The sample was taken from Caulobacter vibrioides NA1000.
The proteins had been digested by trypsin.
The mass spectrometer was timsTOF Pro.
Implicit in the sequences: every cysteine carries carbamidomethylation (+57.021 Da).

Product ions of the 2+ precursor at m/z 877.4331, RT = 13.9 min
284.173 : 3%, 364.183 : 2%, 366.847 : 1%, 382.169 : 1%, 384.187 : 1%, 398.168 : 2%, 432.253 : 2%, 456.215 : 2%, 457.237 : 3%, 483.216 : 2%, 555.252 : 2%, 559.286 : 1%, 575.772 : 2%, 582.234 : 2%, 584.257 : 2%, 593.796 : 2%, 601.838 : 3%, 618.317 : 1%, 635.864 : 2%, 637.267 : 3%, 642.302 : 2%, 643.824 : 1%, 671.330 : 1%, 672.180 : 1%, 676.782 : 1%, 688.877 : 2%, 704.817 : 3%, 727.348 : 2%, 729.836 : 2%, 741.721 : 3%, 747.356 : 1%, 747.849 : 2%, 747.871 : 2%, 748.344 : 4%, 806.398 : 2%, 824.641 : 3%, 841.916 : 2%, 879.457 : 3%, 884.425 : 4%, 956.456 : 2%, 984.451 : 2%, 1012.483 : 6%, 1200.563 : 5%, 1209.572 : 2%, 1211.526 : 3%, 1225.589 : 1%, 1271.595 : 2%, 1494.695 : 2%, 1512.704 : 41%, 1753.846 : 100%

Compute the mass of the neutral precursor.
1752.852 Da, from (m/z − 1.00728) × 2.

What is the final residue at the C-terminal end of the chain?
R (arginine).

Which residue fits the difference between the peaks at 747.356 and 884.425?
gap=137.069; residue=histidine (H); residue mass=137.059

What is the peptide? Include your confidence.
AAVPSGASTGAHEAN[Deamidated]EKR
Reliability: 0.95

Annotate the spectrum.
m/z 432.25: y3
m/z 618.32: y5
m/z 747.36: y6
m/z 747.85: y15-H2O(2+)
m/z 748.34: y15-NH3(2+)
m/z 806.40: y16(2+)
m/z 841.92: y17(2+)
m/z 884.43: y7
m/z 1012.48: y9
m/z 1200.56: y11
m/z 1271.60: y12
m/z 1494.70: y15-H2O
m/z 1512.70: y15
m/z 1753.85: prec

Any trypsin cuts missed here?
The enzyme failed to cut after K17, giving a count of 1.

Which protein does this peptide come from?
Enolase (eno, B8GW68), residues 35 to 52.

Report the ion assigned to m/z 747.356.
The m/z 747.356 peak is y6, meaning the last 6 residues (EANEKR), charge 1+.